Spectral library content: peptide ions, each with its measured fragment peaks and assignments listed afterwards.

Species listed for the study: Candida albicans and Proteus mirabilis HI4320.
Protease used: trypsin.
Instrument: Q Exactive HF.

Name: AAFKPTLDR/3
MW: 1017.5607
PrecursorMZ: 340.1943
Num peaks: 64
120.081 39 imm. F
129.102 100
130.087 2
130.097 2
136.075 5
143.081 5 b2
147.113 1
157.109 2 y1-H2O
158.092 8 y1-NH3
165.104 2
171.113 4 PT-CO internal
175.119 46 y1
177.102 2
181.096 6 PT-H2O internal
183.113 2
187.144 2
191.117 7
199.108 3 PT internal
201.123 2 LD-CO internal
204.134 2
229.118 2 LD internal
231.149 3
232.142 1
235.108 4
245.124 1
253.166 2
255.109 2
259.143 1
262.151 8 a3
267.116 4
269.118 2
270.193 2
273.119 5 y2-NH3
276.137 1
276.170 7 FK internal
285.133 2
286.151 3
287.219 1
290.145 5 b3
294.182 3
302.817 5
303.178 3
359.027 1
377.176 2
386.205 3 y3-NH3
402.236 2
403.230 6 y3
416.262 3
427.218 4 PTLD internal
430.224 2
444.245 2
450.246 8
486.257 2
487.255 2 y4-NH3
504.276 11 y4
514.262 2
515.314 1
541.296 2
557.305 2
565.272 7
583.316 7 y5-H2O
584.308 6 y5-NH3
601.330 71 y5
729.426 3 b7
How sure: confident

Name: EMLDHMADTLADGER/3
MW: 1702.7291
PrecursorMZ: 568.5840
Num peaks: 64
120.081 33
129.103 23
130.087 11
136.076 35
141.066 7
143.118 25
147.113 19
157.134 17
158.092 15 y1-NH3
159.077 8
167.081 25
171.113 13
173.128 6
175.119 53 y1
183.150 9
185.092 23
185.129 19
185.165 47
187.071 14
187.144 15
197.129 11
201.123 16
207.113 6
213.160 9
215.138 10
225.098 7
229.119 6
233.095 11 a2
253.093 18
260.197 11
261.156 8
269.106 7
274.119 23
286.139 14
326.146 11
343.162 7
344.157 11 y3-NH3
361.183 100 y3
366.180 12 LDH internal
444.208 10
455.170 9 DHMA internal
476.210 39 y4
544.312 13
547.247 77 y5
580.254 19
608.250 40 b5-H2O
626.262 7 b5
637.326 9
660.332 14 y6
683.281 6
703.397 9
708.373 14
709.367 6
736.425 8
739.288 13 b6-H2O
761.374 6 y7
780.398 12
810.323 9 b7-H2O
923.485 16
925.349 18 b8-H2O
943.358 6 b8
947.441 9 y9
1008.388 8
1078.479 7 y10
How sure: confident